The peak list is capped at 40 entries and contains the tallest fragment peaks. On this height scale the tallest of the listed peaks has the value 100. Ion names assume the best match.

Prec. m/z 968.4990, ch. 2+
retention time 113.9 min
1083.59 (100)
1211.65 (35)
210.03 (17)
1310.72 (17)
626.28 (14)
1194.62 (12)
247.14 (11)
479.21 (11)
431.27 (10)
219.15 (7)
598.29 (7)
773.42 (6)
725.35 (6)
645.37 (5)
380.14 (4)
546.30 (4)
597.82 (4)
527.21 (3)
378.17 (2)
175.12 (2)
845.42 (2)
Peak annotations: 175.12 -> y1, 431.27 -> y3, 546.30 -> y4, 645.37 -> y5, 773.42 -> y6, 1083.59 -> y9, 1211.65 -> y10, 1310.72 -> y11, 845.42 -> y14^2, 247.14 -> b2, 626.28 -> b5, 725.35 -> b6, 1194.62 -> y10-NH3, 597.82 -> y10-NH3^2, 219.15 -> a2, 598.29 -> a5, 378.17 -> internal DYV, 380.14 -> internal TDY, 479.21 -> internal TDYV, 527.21 -> internal FTDY
Rank 1: VFTDYVQPNVQVDQKR
Confidence: 0.99
Competing matches: n/a
Precursor mass error: -0.8 ppm
Intensity explained: 94%
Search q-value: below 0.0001
Protein match: NLPA lipoprotein (plpB, Q88CL5)
Location: 57-72

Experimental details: This one is from Pseudomonas putida KT2440. Sample details: strain: PaW85 (KT2440 isogenic); material: whole cells; genotype: wild type; medium: M9 glucose + casamino acids; time: mid-log phase. Digested with trypsin. Instrument used: LTQ Orbitrap XL.